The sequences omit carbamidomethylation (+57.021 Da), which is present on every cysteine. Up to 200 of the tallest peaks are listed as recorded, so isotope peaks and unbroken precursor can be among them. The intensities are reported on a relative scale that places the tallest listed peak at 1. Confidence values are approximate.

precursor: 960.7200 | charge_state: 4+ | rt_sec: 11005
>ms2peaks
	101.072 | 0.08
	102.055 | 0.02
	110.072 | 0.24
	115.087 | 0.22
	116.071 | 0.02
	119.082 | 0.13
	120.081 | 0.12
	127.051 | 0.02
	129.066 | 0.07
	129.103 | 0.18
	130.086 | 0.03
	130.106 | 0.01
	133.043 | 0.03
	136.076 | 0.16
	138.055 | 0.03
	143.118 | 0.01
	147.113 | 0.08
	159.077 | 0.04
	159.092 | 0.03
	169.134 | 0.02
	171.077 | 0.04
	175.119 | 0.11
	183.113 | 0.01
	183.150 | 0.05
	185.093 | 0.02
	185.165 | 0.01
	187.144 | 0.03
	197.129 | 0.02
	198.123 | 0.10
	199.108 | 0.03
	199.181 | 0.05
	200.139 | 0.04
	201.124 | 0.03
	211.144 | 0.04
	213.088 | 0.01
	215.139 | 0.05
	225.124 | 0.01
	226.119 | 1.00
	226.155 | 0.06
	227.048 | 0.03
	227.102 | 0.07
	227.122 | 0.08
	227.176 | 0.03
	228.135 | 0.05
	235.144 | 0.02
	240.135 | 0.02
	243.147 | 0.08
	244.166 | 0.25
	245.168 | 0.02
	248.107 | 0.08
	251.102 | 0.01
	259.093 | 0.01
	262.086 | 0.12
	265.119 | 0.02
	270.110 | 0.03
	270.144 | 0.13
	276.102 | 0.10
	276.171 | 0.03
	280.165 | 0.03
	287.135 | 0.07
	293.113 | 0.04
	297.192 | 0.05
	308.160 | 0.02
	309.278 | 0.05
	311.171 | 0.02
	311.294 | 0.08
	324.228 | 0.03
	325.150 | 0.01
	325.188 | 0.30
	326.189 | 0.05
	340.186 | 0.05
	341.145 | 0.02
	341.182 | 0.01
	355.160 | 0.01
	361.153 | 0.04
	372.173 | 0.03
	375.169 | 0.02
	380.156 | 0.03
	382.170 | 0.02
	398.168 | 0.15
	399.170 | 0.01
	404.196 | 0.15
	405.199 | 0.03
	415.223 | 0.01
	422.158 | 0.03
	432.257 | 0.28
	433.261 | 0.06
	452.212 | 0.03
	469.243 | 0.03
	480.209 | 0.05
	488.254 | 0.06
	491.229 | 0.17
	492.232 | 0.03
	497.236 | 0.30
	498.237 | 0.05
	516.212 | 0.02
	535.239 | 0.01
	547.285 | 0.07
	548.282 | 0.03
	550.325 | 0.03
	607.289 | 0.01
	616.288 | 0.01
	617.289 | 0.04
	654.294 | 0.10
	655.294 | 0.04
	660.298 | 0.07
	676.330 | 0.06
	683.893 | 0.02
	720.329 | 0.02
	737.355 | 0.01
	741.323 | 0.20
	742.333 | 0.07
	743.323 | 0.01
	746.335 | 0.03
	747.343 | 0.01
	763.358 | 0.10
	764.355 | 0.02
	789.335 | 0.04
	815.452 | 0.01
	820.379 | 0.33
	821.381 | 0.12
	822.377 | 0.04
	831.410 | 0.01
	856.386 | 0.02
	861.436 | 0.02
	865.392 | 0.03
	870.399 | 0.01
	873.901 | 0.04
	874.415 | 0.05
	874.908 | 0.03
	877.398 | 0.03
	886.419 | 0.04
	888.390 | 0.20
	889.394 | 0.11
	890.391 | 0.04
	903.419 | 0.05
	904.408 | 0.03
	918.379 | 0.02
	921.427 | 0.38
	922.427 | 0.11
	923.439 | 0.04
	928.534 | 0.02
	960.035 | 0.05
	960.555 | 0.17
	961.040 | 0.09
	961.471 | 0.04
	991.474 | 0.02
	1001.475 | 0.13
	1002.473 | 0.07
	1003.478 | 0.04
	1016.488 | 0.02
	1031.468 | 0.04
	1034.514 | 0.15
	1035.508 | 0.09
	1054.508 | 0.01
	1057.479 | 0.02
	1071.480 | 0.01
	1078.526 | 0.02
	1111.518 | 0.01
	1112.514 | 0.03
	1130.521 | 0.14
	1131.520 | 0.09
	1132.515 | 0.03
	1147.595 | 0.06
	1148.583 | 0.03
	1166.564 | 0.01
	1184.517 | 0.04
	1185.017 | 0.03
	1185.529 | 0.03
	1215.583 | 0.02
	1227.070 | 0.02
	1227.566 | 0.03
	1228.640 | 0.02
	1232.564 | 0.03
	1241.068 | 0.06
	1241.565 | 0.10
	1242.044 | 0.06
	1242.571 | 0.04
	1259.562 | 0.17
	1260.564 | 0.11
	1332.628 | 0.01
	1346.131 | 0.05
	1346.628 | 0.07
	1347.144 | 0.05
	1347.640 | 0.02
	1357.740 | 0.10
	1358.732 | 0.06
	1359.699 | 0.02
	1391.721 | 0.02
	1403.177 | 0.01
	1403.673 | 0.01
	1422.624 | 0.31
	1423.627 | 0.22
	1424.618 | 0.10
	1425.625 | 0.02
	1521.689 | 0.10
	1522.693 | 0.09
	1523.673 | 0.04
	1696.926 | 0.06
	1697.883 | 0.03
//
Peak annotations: 101.072 = a1 | 102.055 = imm. E | 120.081 = imm. F | 129.103 = y1-H2O | 130.086 = y1-NH3 | 130.106 = y1-H2O iso1 | 133.043 = imm. C(cam) | 136.076 = imm. Y | 147.113 = y1 | 225.124 = b2-NH3 | 226.155 = y2-H2O | 244.166 = y2 | 245.168 = y2 iso1 | 270.110 = internal-GDP | 325.188 = internal-PQV | 326.189 = internal-PQV iso1 | 341.145 = internal-DPQ | 372.173 = internal-EEL | 398.168 = internal-FSY | 399.170 = internal-FSY iso1 | 404.196 = y3 | 405.199 = y3 iso1 | 422.158 = internal-YEE | 488.254 = internal-PQVY | 491.229 = y4 | 492.232 = y4 iso1 | 535.239 = internal-YEEL | 617.289 = internal-PQVYE | 654.294 = y5 | 655.294 = y5 iso1 | 741.323 = y6 | 746.335 = internal-PQVYEE | 747.343 = internal-PQVYEE iso1 | 865.392 = y14-NH3++ | 873.901 = y14++ | 888.390 = y7 | 889.394 = y7 iso1 | 890.391 = y7 iso2 | 1001.475 = y8 | 1002.473 = y8 iso1 | 1003.478 = y8 iso2 | 1112.514 = y9-H2O | 1130.521 = y9 | 1131.520 = y9 iso1 | 1132.515 = y9 iso2 | 1259.562 = y10 | 1260.564 = y10 iso1 | 1422.624 = y11 | 1423.627 = y11 iso1 | 1424.618 = y11 iso2 | 1425.625 = y11 iso3 | 1521.689 = y12 | 1522.693 = y12 iso1
Proposed sequence: QLREKYGDKM(+15.99)LRMQKGDPQVYEELFSYSCPK
Certainty: low
Runners-up: QLREKYGDKMLRM(+15.99)QKGDPQVYEELFSYSCPK, low
The peaks do not settle the modification site.
Source protein: Eukaryotic translation initiation factor 3 subunit L (EIF3L, Q9Y262)
Residues: 389-419
Protein's organism: Homo sapiens
Neutral mass: 3838.851 Da

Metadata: The biological material was derived from Homo sapiens. Experimental condition: material: peripheral blood mononuclear cells; treatment: untreated control; extract: cytoplasmic proteins; method: LC-MS/MS, Q Exactive. Tandem mass spectra were obtained by HCD.